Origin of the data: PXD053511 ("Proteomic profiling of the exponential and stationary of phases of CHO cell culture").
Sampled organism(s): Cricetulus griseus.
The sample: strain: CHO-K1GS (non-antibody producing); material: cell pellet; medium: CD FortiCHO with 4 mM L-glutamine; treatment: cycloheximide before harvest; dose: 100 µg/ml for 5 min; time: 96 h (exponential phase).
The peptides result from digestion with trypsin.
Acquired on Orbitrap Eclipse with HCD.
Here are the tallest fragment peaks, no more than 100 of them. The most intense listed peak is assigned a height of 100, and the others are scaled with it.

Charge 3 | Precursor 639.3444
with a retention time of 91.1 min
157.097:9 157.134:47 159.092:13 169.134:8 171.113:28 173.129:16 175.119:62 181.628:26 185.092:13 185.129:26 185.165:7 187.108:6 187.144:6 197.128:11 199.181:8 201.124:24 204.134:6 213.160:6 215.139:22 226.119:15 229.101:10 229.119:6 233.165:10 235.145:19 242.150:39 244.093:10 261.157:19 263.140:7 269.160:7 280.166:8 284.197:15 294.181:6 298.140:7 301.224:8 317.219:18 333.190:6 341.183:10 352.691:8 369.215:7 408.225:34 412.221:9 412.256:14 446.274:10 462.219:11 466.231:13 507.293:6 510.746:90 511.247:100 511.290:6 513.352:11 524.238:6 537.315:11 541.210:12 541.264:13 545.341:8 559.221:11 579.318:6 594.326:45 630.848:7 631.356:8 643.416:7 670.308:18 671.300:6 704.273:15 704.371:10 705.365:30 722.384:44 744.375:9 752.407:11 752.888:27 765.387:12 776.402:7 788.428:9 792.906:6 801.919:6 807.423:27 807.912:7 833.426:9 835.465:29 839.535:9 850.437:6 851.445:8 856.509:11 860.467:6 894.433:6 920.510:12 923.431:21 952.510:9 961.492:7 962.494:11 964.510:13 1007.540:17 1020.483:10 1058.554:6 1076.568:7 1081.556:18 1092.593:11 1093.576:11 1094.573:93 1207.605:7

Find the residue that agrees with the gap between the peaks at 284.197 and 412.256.
Here the gap is 128.059, a match for glutamine (Q) with its residue mass of 128.059.

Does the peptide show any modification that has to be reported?
No, nothing to report.

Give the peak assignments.
261.157 → y2 +NK
408.225 → y3 +F
507.293 → y4 +V
594.326 → y5 +S
722.384 → y6 +Q
835.465 → y7 +I
964.510 → y8 +E
1207.605 → y10 +NE
752.888 → y13^2+ +PSI
171.113 → b2 +AV
284.197 → b3 +L
412.256 → b4 +Q
952.510 → b9
1081.556 → b10 +E
705.365 → y6-17
352.691 → y6-18^2+
744.375 → y13-17^2+
807.912 → y14-18^2+
579.318 → b6-17
412.221 → int(PSIN)
541.264 → int(PSINE)
670.308 → int(PSINEE)

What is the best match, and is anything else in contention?
AVLQPSINEEIQSVFNK
Confidence in the match: secure

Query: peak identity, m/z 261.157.
The ion y2 accounts for m/z 261.157: the last 2 residues (NK), charge 1+.

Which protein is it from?
Deoxynucleotidyltransferase terminal-interacting protein 1 (Dnttip1, A0A9J7GC99), residues 72 to 88; the same sequence is also encoded elsewhere (other genes: 1).

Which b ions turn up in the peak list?
b2, b3, b4, b9 and b10.

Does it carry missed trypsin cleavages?
None present.